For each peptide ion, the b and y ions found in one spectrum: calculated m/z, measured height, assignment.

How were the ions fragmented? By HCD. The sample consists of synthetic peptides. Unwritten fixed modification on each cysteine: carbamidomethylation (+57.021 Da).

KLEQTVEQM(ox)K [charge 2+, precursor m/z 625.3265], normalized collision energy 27
147.113: 26.52 "y1"
242.186: 41.99 "b2"
294.148: 41.50 "y2"
371.229: 43.04 "b3"
414.727: 5.58 "b7²⁺"
422.207: 36.77 "y3"
440.216: 4.16 "y7²⁺"
478.756: 8.44 "b8²⁺"
499.287: 9.89 "b4"
504.737: 2.18 "y8²⁺"
551.249: 48.37 "y4"
552.274: 21.69 "b9²⁺"
561.279: 12.82 "y9²⁺"
600.335: 12.51 "b5"
650.318: 31.27 "y5"
699.404: 34.31 "b6"
751.365: 47.77 "y6"
828.446: 44.73 "b7"
879.424: 43.47 "y7"
956.505: 32.71 "b8"
1008.467: 100.00 "y8"
1103.540: 22.39 "b9"
1121.551: 79.49 "y9"

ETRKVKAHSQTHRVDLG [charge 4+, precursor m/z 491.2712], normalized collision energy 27
348.693: 9.83 "y6²⁺"
371.732: 14.77 "b6²⁺"
389.219: 10.29 "b10³⁺"
422.902: 7.65 "b11³⁺"
475.780: 22.63 "b8²⁺"
483.264: 10.86 "y13³⁺"
506.762: 11.70 "y9²⁺"
520.622: 12.90 "b13³⁺"
575.292: 13.61 "y10²⁺"
591.987: 100.00 "b15³⁺"
610.810: 13.54 "y11²⁺"
629.682: 35.55 "b16³⁺"
674.858: 14.81 "y12²⁺"
696.379: 19.59 "y6"
797.426: 12.11 "y7"

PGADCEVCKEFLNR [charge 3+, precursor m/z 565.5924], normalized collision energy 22
155.081: 10.41 "b2"
175.119: 3.65 "y1"
341.146: 20.29 "b4"
402.246: 3.80 "y3"
403.730: 5.10 "y6²⁺"
483.745: 5.24 "y7²⁺"
533.279: 13.06 "y8²⁺"
549.314: 13.49 "y4"
573.731: 16.98 "b10²⁺"
630.219: 14.93 "b6"
677.816: 38.79 "y10²⁺"
729.287: 14.94 "b7"
735.329: 14.47 "y11²⁺"
770.848: 34.06 "y12²⁺"
799.359: 100.00 "y13²⁺"
806.452: 9.83 "y6"
889.318: 10.25 "b8"
966.483: 5.10 "y7"

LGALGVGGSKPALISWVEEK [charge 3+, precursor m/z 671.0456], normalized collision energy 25
147.113: 3.87 "y1"
171.113: 19.27 "b2"
242.150: 49.44 "b3"
276.155: 4.08 "y2"
355.234: 10.35 "b4"
405.198: 3.61 "y3"
412.255: 7.13 "b5"
445.735: 2.26 "y7²⁺"
504.266: 4.02 "y4"
511.324: 14.44 "b6"
586.322: 11.66 "y10²⁺"
650.369: 3.91 "y11²⁺"
690.346: 6.76 "y5"
693.885: 2.80 "y12²⁺"
722.396: 13.61 "y13²⁺"
750.906: 73.93 "y14²⁺"
777.378: 19.01 "y6"
800.441: 25.20 "y15²⁺"
828.951: 100.00 "y16²⁺"
840.494: 7.79 "b10"
885.493: 30.37 "y17²⁺"
890.462: 6.46 "y7"
921.012: 24.05 "y18²⁺"
1121.668: 3.81 "b13"
1171.636: 10.13 "y10"

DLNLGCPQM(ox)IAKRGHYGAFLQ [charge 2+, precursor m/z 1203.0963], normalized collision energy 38
147.076: 23.06 "y1"
229.118: 66.55 "b2"
260.160: 13.73 "y2"
343.161: 100.00 "b3"
456.245: 18.21 "b4"
513.267: 12.67 "b5"
673.297: 8.94 "b6"
892.431: 5.20 "y8"
1048.532: 11.63 "y9"
1176.627: 9.53 "y10"
1247.664: 16.59 "y11"

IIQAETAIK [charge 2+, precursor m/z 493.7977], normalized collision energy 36
147.113: 48.58 "y1"
227.175: 34.79 "b2"
260.197: 39.79 "y2"
331.234: 31.32 "y3"
355.234: 6.51 "b3"
432.282: 57.67 "y4"
561.324: 28.54 "y5"
632.361: 83.74 "y6"
760.420: 100.00 "y7"
873.504: 25.22 "y8"

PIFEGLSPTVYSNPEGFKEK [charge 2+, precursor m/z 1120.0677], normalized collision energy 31
147.113: 1.32 "y1"
211.144: 58.98 "b2"
276.155: 4.89 "y2"
358.213: 38.23 "b3"
404.250: 12.02 "y3"
487.255: 34.94 "b4"
544.277: 36.77 "b5"
551.319: 7.93 "y4"
608.340: 23.90 "y5"
657.361: 31.45 "b6"
737.383: 2.50 "y6"
744.393: 39.38 "b7"
748.375: 11.16 "y13²⁺"
791.891: 6.27 "y14²⁺"
834.436: 66.41 "y7"
841.445: 3.16 "b8"
876.944: 2.05 "y16²⁺"
941.465: 3.55 "y17²⁺"
942.493: 4.86 "b9"
948.479: 15.54 "y8"
1014.999: 8.50 "y18²⁺"
1035.510: 27.51 "y9"
1041.562: 3.55 "b10"
1198.574: 38.65 "y10"
1204.625: 2.51 "b11"
1297.642: 9.53 "y11"
1398.690: 6.48 "y12"
1405.700: 3.01 "b13"
1495.743: 100.00 "y13"
1582.775: 47.88 "y14"
1695.859: 6.07 "y15"
1752.880: 12.21 "y16"
1881.923: 3.37 "y17"